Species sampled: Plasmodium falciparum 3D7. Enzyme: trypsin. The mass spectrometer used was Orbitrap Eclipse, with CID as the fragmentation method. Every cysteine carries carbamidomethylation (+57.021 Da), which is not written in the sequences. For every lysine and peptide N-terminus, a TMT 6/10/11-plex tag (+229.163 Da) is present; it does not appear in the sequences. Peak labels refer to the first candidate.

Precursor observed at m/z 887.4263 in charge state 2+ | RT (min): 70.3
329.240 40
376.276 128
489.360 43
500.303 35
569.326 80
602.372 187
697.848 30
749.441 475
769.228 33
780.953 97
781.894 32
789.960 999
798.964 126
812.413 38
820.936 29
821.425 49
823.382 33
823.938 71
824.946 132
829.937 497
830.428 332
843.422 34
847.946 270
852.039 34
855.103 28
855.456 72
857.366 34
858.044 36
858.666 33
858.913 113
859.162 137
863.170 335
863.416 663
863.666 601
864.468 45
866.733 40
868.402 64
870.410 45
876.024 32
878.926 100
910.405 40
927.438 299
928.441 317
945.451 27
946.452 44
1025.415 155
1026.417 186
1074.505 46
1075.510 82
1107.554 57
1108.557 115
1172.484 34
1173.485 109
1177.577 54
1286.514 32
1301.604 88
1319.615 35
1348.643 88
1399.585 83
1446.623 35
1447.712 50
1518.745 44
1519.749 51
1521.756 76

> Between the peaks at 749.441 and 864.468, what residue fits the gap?
The interval measures 115.027 and matches aspartate (D), residue mass 115.027.

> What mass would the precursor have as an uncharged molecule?
1772.838 Da, obtained as 2 × (m/z − 1.00728).

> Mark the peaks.
b1 = 329.240, y1 = 376.276, b3 = 500.303, b4-H3PO4 = 569.326, y3 = 602.372, y4 = 749.441, b6-H3PO4 = 812.413, y5 = 864.468, b7-H3PO4 = 927.438, b7-H3PO4 M+1 = 928.441, b7 = 1025.415, b7 M+1 = 1026.417, b8-H3PO4 = 1074.505, y7 = 1107.554, b8 = 1172.484

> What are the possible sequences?
VGNS(+79.97)NEDFPEK
Probability correct: 99%

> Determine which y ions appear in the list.
y1, y3, y4, y5 and y7.

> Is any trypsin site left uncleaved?
Count: 0.